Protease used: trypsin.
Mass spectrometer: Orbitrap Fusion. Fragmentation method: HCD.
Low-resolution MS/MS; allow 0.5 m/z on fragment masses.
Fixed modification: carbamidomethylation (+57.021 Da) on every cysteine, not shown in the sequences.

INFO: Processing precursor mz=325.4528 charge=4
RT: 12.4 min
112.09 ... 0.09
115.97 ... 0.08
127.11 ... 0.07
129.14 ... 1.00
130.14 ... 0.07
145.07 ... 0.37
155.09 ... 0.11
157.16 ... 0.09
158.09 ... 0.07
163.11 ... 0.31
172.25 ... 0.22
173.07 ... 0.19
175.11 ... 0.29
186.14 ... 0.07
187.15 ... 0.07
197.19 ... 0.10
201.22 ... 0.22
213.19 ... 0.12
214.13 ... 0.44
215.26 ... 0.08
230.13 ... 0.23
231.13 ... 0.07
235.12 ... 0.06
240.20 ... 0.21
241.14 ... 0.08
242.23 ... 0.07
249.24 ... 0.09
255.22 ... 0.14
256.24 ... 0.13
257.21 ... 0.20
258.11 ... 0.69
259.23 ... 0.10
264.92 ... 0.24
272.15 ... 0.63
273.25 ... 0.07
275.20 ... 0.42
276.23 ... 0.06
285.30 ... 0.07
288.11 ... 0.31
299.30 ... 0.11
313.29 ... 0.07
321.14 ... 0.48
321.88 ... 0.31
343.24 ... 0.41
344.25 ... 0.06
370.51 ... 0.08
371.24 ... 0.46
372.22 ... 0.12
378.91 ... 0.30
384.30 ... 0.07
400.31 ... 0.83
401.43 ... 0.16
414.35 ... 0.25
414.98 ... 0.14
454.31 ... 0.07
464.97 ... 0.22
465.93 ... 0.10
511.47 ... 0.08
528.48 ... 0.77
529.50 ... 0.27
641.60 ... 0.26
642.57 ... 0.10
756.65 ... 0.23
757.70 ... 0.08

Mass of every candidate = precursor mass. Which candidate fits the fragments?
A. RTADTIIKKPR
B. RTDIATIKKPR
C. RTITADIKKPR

Answer C: RTITADIKKPR.

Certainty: 0.99
Annotation: 175.11 = y1 +R, 272.15 = y2 +P, 400.31 = y3 +K, 528.48 = y4 +K, 264.92 = y4 2+, 641.60 = y5 +I, 378.91 = y6 2+ +D, 414.35 = y7 2+ +A, 464.97 = y8 2+ +T, 258.11 = b2 +RT, 371.24 = b3 +I, 186.14 = b3 2+, 157.16 = y1-H2O, 240.20 = b2-H2O, 454.31 = b4-H2O, 129.14 = a1, 230.13 = a2, 343.24 = a3, 372.22 = b3 isotope, 401.43 = y3 isotope, 529.50 = y4 isotope, 642.57 = y5 isotope